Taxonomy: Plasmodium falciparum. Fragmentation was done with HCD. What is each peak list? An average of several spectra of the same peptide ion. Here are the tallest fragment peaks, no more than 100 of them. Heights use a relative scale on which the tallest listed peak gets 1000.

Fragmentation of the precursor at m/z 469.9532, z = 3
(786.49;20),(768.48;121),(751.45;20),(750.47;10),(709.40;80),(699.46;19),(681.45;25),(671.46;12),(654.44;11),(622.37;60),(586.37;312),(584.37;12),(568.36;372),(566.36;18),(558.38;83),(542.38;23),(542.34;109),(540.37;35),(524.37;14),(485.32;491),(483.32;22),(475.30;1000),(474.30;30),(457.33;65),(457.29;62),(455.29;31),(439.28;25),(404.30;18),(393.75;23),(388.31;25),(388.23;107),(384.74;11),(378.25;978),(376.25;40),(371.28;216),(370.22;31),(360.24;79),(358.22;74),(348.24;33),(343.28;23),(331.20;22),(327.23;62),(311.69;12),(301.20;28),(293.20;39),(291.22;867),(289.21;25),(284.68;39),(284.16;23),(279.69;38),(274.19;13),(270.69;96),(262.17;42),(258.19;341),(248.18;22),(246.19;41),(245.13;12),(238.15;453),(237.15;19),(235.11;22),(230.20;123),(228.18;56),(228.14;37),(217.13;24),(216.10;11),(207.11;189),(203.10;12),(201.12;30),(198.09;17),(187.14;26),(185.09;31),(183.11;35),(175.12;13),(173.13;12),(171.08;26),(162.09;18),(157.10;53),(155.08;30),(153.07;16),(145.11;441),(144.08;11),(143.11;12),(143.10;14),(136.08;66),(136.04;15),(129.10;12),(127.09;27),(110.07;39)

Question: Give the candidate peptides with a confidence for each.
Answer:
1) [iTRAQ4plex]-LLNTISFPSK[iTRAQ4plex] (confidence 99%)

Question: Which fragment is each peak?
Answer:
ion	m/z
y1	291.22
y2	378.25
y3	475.30
y3++	238.15
y4	622.37
y4++	311.69
y5	709.40
b1	258.19
b2	371.28
b3	485.32
b4	586.37
b5	699.46
b6	786.49
y1-NH3	274.19
y2-H2O	360.24
y3-H2O	457.29
b4-H2O	568.36
b5-H2O	681.45
b6-H2O	768.48
a1	230.20
a2	343.28
a3	457.33
a4	558.38
a5	671.46
int(PS-CO)	157.10
int(IS-CO)	173.13
int(IS-H2O)	183.11
int(PS)	185.09
int(NT-H2O)	198.09
int(IS)	201.12
int(SF-CO)	207.11
int(NT)	216.10
int(FP-CO)	217.13
int(LN)	228.14
int(SF)	235.11
int(FP)	245.13
intact tag	145.11

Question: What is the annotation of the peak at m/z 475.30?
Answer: The ion observed at m/z 475.30 is y3. It represents the last 3 residues (PSK), charge 1+.

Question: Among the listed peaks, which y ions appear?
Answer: y1, y2, y3, y4 and y5.